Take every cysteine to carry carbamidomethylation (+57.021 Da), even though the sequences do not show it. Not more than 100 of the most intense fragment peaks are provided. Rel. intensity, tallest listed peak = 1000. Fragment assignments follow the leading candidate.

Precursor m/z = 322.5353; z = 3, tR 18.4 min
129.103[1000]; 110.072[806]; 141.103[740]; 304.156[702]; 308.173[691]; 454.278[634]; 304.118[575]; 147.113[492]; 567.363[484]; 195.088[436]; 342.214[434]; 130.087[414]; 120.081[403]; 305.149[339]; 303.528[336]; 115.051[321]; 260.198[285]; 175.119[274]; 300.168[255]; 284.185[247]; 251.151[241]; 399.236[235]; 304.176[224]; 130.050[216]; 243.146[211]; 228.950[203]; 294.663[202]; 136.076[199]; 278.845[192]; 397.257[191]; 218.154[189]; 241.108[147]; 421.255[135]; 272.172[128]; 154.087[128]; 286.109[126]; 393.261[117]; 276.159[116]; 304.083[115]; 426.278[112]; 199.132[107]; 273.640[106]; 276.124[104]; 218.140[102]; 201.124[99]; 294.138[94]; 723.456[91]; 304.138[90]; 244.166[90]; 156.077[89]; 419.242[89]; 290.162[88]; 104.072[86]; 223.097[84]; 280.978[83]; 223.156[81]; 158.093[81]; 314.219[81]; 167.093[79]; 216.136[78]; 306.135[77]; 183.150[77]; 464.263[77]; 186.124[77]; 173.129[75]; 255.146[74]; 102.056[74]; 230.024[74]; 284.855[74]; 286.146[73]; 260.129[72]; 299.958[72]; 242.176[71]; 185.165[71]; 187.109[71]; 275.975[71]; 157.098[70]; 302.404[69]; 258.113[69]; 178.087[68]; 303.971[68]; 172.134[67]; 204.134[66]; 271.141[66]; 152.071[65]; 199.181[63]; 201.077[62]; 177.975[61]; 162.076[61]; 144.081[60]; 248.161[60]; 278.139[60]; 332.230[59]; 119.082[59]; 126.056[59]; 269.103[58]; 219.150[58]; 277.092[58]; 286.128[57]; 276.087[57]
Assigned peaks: 147.113 = y1 +K, 260.198 = y2 +L, 397.257 = y3 +H, 199.132 = y3^2, 454.278 = y4 +G, 567.363 = y5 +L, 284.185 = y5^2, 723.456 = y7 +GV, 300.168 = b2 +K[GG]G, 399.236 = b3 +V, 129.103 = y1-H2O, 130.087 = y1-NH3, 272.172 = a2, 308.173 = LGH internal, 421.255 = LGHL internal, 110.072 = Imm-H
Call: K[GG]GVLGHLK
Posterior probability: 99%
Mods: a diglycine remnant of ubiquitin on K1
Molecular formula: C43H76N14O11
Monoisotopic mass: 964.5818 Da
Precursor mass error: +2.3 ppm
Matched intensity: 35%
Bond coverage: 7 of 7
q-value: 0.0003
From protein: Centrosomal protein 20 (CEP20, Q96NB1)
Taxon: Homo sapiens
Precursor neutral mass: 964.584 Da

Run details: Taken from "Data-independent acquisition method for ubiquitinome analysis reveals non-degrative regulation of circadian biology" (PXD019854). The sample was obtained from Homo sapiens. Sample details: strain: U2OS; material: cells; treatment: MG132 (proteasome inhibitor); dose: 10 µM; time: 4 h; medium: DMEM with 10% fetal bovine serum; extract: diGly (K-ε-GG) antibody enrichment; fraction: pool P2. Proteolysis was carried out with trypsin. Fragmentation was carried out by HCD, with Q Exactive as the instrument.